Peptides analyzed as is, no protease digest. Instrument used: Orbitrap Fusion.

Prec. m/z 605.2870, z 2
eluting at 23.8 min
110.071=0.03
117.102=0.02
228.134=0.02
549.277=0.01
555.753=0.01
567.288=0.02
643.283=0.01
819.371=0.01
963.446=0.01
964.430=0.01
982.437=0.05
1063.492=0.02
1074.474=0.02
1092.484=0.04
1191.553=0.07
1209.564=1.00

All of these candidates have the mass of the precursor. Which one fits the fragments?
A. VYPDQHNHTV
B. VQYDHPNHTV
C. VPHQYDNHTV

B = VQYDHPNHTV.

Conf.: high, 99%
Labelled peaks: 110.07 [imm H], 228.13 [b2], 549.28 [y5-H2O], 555.75 [y9++], 567.29 [y5], 643.28 [b5], 819.37 [y7], 964.43 [y8-H2O], 982.44 [y8], 1074.47 [b9-H2O], 1092.48 [b9], 1209.56 [p]